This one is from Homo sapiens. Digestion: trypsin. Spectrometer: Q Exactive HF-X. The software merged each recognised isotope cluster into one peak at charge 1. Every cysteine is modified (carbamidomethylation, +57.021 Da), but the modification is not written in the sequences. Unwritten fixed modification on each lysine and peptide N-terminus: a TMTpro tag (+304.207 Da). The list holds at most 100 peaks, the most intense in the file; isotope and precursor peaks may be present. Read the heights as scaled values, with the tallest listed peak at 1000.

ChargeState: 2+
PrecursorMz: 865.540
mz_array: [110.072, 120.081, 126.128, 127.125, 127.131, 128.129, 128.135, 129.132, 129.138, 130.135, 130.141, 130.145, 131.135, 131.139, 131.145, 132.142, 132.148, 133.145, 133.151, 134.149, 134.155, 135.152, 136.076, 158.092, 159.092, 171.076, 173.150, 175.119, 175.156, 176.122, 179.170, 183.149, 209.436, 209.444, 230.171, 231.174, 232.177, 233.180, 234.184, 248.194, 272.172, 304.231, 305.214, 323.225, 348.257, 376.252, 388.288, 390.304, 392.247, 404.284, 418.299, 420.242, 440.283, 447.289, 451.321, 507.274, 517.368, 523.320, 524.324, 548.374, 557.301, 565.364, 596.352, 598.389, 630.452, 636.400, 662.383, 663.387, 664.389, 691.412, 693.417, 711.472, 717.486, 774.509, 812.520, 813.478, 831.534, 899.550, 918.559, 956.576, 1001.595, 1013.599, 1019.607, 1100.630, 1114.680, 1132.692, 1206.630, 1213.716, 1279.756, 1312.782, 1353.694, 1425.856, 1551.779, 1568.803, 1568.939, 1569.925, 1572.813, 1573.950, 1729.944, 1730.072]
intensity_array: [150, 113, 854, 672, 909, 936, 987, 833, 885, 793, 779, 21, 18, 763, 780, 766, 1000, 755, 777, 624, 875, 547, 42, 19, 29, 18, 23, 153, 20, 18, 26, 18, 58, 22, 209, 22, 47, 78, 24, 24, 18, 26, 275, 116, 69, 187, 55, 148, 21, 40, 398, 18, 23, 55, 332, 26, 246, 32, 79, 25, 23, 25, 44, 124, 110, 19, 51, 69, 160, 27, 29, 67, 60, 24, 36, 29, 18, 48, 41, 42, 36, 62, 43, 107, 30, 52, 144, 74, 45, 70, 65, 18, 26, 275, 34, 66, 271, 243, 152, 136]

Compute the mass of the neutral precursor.
Result 1729.065 Da; calc: (m/z − 1.00728) × 2.

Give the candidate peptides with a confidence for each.
IVLSGGSTLFK
Estimated probability: 99%

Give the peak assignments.
imm(F) (120.081), tag reporter (126.128), tag reporter (127.125), tag reporter (127.131), tag reporter (128.129), tag reporter (128.135), tag reporter (129.132), tag reporter (129.138), tag reporter (130.135), tag reporter (130.141), tag reporter (130.145), tag reporter (131.135), tag reporter (131.139), tag reporter (131.145), tag reporter (132.142), tag reporter (132.148), tag reporter (133.145), tag reporter (133.151), tag reporter (134.149), tag reporter (134.155), tag reporter (135.152), whole tag (305.214), a1 (390.304), b1 (418.299), y1 (451.321), b2 (517.368), y2 (598.389), b3 (630.452), y3 (711.472), b4 (717.486), b5 (774.509), y4 (812.520), b6 (831.534), y5 (899.550), b7 (918.559), y6 (956.576), b8-H2O (1001.595), y7 (1013.599), b8 (1019.607), y8 (1100.630), b9-H2O (1114.680), b9 (1132.692), y9 (1213.716), b10 (1279.756), y10 (1312.782), prec (1730.072)